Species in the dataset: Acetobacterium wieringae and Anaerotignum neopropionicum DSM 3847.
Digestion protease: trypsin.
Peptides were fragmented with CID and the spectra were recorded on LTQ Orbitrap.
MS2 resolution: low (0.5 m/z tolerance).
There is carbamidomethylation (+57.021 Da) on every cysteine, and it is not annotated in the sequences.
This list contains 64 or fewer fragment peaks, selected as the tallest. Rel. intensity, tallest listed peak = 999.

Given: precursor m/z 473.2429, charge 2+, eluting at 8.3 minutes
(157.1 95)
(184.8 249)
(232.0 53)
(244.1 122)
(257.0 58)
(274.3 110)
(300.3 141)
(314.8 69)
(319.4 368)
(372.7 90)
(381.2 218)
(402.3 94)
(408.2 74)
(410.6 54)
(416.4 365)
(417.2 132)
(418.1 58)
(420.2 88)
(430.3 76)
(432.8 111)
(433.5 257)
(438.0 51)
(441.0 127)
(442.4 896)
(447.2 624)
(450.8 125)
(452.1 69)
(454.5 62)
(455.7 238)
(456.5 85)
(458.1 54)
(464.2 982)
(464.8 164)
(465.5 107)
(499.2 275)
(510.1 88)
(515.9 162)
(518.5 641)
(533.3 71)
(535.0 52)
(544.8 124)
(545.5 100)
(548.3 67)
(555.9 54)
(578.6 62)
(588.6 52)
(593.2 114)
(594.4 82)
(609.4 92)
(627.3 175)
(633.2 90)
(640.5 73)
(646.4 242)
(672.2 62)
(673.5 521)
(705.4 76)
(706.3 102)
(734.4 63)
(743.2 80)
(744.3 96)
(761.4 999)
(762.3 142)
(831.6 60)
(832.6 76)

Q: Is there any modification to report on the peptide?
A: No, none to report.

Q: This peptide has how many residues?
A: Length: 9 residues.

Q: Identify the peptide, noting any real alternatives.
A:
1. ALDQAQSGR: 99%

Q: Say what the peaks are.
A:
232.0: y2+
319.4: y3+
447.2: y4+
518.5: y5+
646.4: y6+
761.4: y7+
381.2: y7++
300.3: b3+
499.2: b5+
627.3: b6+
430.3: y4-NH3+
744.3: y7-NH3+
609.4: b6-H2O+
157.1: a2+ or y1-H2O+
464.2: prec-H2O++
762.3: y7+ M+1

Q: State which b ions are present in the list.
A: b3, b5 and b6.

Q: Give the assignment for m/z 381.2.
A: Ion: y7++. m/z: 381.2. Corresponds to the last 7 residues (DQAQSGR), charge 2+.